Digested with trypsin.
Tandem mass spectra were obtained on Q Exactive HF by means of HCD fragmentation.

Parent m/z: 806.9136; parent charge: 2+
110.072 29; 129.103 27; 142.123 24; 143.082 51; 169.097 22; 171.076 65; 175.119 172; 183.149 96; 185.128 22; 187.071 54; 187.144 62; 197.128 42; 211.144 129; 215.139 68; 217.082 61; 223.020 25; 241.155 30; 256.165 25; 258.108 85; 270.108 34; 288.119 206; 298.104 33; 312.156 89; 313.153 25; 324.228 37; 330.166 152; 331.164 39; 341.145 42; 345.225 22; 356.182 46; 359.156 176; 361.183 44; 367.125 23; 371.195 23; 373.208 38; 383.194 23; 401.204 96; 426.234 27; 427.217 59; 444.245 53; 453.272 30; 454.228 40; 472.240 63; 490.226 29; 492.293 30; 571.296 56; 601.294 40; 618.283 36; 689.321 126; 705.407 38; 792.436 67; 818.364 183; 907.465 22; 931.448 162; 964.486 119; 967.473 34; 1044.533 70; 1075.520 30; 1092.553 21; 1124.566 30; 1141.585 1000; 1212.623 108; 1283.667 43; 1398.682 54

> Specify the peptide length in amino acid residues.
Residue count: 15.

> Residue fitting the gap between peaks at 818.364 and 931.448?
Gap 113.084: leucine or isoleucine (L/I), residue mass 113.084.

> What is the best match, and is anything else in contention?
LTDAAPLIEAQEADR
Estimated confidence: very high, 99%
Could also be: none

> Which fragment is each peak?
143.08 -> AA internal, 169.10 -> AP internal, 175.12 -> y(1), 183.15 -> PL-CO internal, 187.07 -> DA internal, 187.14 -> a(2), 197.13 -> b(2)-H2O, 211.14 -> PL internal, 215.14 -> b(2), 217.08 -> TD internal, 258.11 -> QE internal, 270.11 -> TDA-H2O internal, 288.12 -> TDA internal, 312.16 -> b(3)-H2O, 324.23 -> PLI internal, 330.17 -> b(3), 359.16 -> TDAA internal, 361.18 -> y(3), 373.21 -> a(4), 383.19 -> b(4)-H2O, 401.20 -> b(4), 444.25 -> a(5), 453.27 -> PLIE internal, 454.23 -> b(5)-H2O, 472.24 -> b(5), 490.23 -> y(4), 571.30 -> y(10)^2, 618.28 -> y(5), 689.32 -> y(6), 818.36 -> y(7), 931.45 -> y(8), 1044.53 -> y(9), 1124.57 -> y(10)-NH3, 1141.59 -> y(10), 1212.62 -> y(11), 1283.67 -> y(12), 1398.68 -> y(13)

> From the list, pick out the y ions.
y1, y3, y4, y5, y6, y7, y8, y9, y10, y11, y12 and y13.